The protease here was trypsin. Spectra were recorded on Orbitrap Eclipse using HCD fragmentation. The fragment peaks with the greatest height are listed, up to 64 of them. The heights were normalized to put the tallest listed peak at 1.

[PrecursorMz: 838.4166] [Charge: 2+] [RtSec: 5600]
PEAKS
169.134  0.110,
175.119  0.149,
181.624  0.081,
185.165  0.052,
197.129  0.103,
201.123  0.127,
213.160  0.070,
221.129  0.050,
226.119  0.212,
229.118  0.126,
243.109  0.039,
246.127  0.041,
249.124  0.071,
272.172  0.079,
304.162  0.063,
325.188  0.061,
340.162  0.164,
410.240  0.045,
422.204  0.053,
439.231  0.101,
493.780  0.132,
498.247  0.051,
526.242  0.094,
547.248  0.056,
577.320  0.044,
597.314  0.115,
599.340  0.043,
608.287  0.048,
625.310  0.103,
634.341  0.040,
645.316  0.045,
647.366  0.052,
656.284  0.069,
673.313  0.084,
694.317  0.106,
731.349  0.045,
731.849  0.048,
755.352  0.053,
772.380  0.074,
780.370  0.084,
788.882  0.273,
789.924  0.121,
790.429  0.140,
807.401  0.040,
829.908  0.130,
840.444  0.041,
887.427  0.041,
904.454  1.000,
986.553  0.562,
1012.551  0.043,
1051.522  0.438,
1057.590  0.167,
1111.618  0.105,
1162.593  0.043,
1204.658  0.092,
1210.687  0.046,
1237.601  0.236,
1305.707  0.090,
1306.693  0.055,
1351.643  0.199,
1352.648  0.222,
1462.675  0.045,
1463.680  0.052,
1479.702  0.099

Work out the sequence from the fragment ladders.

The precursor is at m/z 838.4166, its charge is 2+, and its neutral mass is 1674.819 Da.

y ladder (C-terminus first), start = water + proton (19.018):
y1 175.119: +156.101 = R
y2 304.162: +129.043 = E
y4 547.248: +243.086 = a gap (could be D + Q, or E + N, or G + W, in either order)
y5 694.317: +147.069 = F
y6 807.401: +113.084 = L/I
y7 904.454: +97.053 = P
y8 1051.522: +147.068 = F
y9 1237.601: +186.079 = W
y10 1351.643: +114.042 = N
y11 1479.702: +128.059 = Q
Between the last y ion and the whole peptide (MH+): 196.12 = a gap (could be P + V, in either order)

b fragments, read from the N-terminus, starting with one proton (1.007):
b2 197.129: +196.122 = a gap (could be P + V, in either order)
b3 325.188: +128.059 = Q
b4 439.231: +114.043 = N
b5 625.310: +186.079 = W
b6 772.380: +147.070 = F

Putting the steps together: [196.122 Da]QNWFPLF[243.086 Da]ER. This is not a full sequence. L stands for leucine or isoleucine, which have the same mass.

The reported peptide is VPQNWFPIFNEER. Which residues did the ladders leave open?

VP weighs 196.121, for the gap of 196.122.
NE weighs 243.086, for the gap of 243.086.
Whole peptide: calculated 1674.815 Da, measured 1674.819.

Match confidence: 0.99
Ion assignments: y1 = 175.12 | y2 = 304.16 | y4 = 547.25 | y5 = 694.32 | y6 = 807.40 | y7 = 904.45 | y8 = 1051.52 | y9 = 1237.60 | y10 = 1351.64 | y11 = 1479.70 | y12++ = 788.88 | b2 = 197.13 | b3 = 325.19 | b4 = 439.23 | b5 = 625.31 | b6 = 772.38 | y7-NH3 = 887.43 | y11-NH3 = 1462.68 | y11-H2O++ = 731.35 | y11-NH3++ = 731.85 | y12-NH3++ = 780.37 | b4-NH3 = 422.20 | b5-NH3 = 608.29 | b6-NH3 = 755.35 | a2 = 169.13 | a5 = 597.31 | precursor-NH3++ = 829.91 | int(PQ) = 226.12 | int(QN) = 243.11 | int(PQN) = 340.16 | int(PQNW) = 526.24 | int(PQNWF) = 673.31 | y10 13C = 1352.65 | y11-NH3 13C = 1463.68
Likely co-fragmented peptide: VETGVLKPGMVVTFAPVNVTTEVK, 3+, precursor 839.14. Ions: b2 = 229.12 | y5 = 577.32 | b6 = 599.34 | y7 = 790.43 | y9 = 986.55 | b10 = 1012.55 | y10 = 1057.59 | b11 = 1111.62 | y11 = 1204.66 | b12 = 1210.69 | y12 = 1305.71